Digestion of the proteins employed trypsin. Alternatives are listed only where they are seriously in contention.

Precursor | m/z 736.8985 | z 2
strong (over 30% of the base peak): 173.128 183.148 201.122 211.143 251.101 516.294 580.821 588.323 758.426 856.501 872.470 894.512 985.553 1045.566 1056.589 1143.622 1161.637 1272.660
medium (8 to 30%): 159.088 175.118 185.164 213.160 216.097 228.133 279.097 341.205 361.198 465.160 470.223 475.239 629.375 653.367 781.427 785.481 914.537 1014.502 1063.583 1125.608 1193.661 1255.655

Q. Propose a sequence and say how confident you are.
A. TVESALNGLINWR
Match confidence: secure, 99%

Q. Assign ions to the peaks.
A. a2 173.128 | y1 175.118 | b2 201.122 | internal-LN 228.133 | y2 361.198 | b5-H2O 470.223 | y3 475.239 | y4 588.323 | y6 758.426 | y7 872.470 | y8 985.553 | y9 1056.589 | y10-H2O 1125.608 | y10 1143.622 | y11 1272.660

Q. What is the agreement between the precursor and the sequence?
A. Using the theoretical m/z of 736.8964, one obtains an error of +2.8 ppm.

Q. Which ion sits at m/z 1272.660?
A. The m/z 1272.660 peak is y11, meaning the last 11 residues (ESALNGLINWR), charge 1+.

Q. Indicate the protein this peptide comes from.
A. Ribosomal protein L1p/L10e family (T20N10_10, Q9LXT5), residues 28 to 40; number of other genes with the same peptide: 2.